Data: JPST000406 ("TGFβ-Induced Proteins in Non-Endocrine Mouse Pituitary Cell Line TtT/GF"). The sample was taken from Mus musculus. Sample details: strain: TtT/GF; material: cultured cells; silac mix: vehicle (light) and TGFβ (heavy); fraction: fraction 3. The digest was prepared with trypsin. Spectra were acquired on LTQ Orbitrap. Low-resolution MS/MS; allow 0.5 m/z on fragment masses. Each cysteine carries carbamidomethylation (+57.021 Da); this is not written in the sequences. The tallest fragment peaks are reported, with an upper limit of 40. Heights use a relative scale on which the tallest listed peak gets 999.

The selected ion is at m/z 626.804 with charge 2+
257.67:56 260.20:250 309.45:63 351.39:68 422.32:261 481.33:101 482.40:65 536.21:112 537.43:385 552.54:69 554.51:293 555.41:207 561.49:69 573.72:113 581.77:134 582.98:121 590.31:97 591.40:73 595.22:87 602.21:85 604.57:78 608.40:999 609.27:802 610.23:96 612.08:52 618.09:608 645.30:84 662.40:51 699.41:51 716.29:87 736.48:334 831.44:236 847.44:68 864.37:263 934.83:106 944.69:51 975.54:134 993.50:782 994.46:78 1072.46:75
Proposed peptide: MQEQQADLQR[Label:13C(6)]
Confidence: confident, 99%
Alternatives: none in contention
Mods: a heavy SILAC label on R10 | Backbone bonds with an ion: 9 of 9 | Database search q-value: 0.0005 | Source protein: Dynactin subunit 1 (Dctn1, O08788) | Organism: Mus musculus | Neutral mass: 1251.593 Da | Stretches of unproven order: none
Marked peaks:
  608.40 y5
  993.50 y8
  618.09 parent-H2O 2+
  537.43 y4
  736.48 y6
  864.37 y7
  422.32 y3
  260.20 b2
  831.44 b7
  975.54 y8-H2O
  590.31 y5-H2O
  716.29 b6
  645.30 b5
  994.46 y8 isotope
  1072.46 b9
  552.54 y9-H2O 2+
  561.49 y9 2+
  847.44 y7-NH3
  309.45 y2
  944.69 b8
  699.41 b6-NH3